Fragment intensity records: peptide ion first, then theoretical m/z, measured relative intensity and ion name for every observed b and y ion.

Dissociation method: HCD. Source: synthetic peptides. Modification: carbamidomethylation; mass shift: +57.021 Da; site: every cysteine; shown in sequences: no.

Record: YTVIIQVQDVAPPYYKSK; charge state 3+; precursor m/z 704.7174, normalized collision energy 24
147.113:3 y1
234.145:3 y2
265.118:43 b2
364.187:14 b3
441.740:35 y7++
477.271:22 b4
584.306:5 y10++
590.355:8 b5
648.335:8 y11++
697.869:14 y12++
718.413:5 b6
761.899:32 y13++
785.419:8 y6
817.482:3 b7
818.441:78 y14++
874.983:81 y15++
882.472:57 y7
924.517:100 y16++
953.509:19 y8
975.041:22 y17++
1052.578:5 y9
1060.567:8 b9
1167.604:5 y10
1295.663:5 y11

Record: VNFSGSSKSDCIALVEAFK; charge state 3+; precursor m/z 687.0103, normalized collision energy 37
147.113:50 y1
183.113:10 y3++
214.119:100 b2
294.181:48 y2
361.187:10 b3
365.218:43 y3
494.261:43 y4
593.329:38 y5
677.309:3 b13++
690.863:7 y12++
706.413:27 y6
734.379:5 y13++
777.451:41 y7
806.406:9 y15++
849.922:13 y16++
890.535:8 y8
923.456:7 y17++
980.478:3 y18++
1050.565:8 y9
1165.592:8 y10
1169.489:3 b11
1252.624:22 y11
1353.610:3 b13
1380.719:4 y12

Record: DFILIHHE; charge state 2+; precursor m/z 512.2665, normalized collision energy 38
148.060:14 y1
263.103:52 b2
285.119:100 y2
324.677:2 y5++
376.187:14 b3
381.219:3 y6++
422.178:54 y3
489.271:2 b4
535.262:20 y4
648.346:29 y5
761.430:13 y6

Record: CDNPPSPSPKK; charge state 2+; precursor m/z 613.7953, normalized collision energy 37
147.113:7 y1
275.208:5 y2
276.065:44 b2
370.719:2 y7++
372.261:25 y3
390.108:43 b3
419.245:19 y8++
459.293:5 y4
487.161:3 b4
556.345:26 y5
643.377:12 y6
671.245:1 b6
740.430:47 y7
837.483:100 y8
951.526:13 y9
1066.553:4 y10

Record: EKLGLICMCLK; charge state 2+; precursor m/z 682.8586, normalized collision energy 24
147.113:17 y1
258.145:25 b2
371.229:50 b3
541.334:17 b5
551.268:17 y4
618.337:25 y10++
654.419:8 b6
711.299:50 y5
824.383:67 y6
937.467:17 y7
994.488:100 y8
1107.572:100 y9

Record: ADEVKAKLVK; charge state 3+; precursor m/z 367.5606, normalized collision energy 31
147.113:100 y1
187.071:30 b2
246.181:33 y2
316.114:4 b3
343.750:17 y6++
359.265:15 y3
393.284:38 y7++
457.805:17 y8++
487.360:13 y4
515.319:82 y9++
543.277:8 b5
558.397:49 y5
686.492:46 y6
785.561:13 y7

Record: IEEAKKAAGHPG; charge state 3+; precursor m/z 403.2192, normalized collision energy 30
173.092:100 y2
243.134:19 b2
310.151:3 y3
319.174:3 y7++
367.172:4 y4
372.177:2 b3
383.222:9 y8++
418.741:13 y9++
438.210:10 y5
483.262:22 y10++
509.247:18 y6
518.283:4 b10++
547.783:44 y11++
637.342:15 y7
765.437:5 y8
836.474:2 y9

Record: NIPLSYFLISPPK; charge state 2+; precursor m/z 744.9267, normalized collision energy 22
228.134:15 b2
341.218:10 y3
428.250:4 y4
631.363:100 y11++
801.487:1 y7
964.550:2 y8
1051.582:5 y9
1061.603:1 b9
1148.635:3 b10
1164.666:1 y10
1261.719:40 y11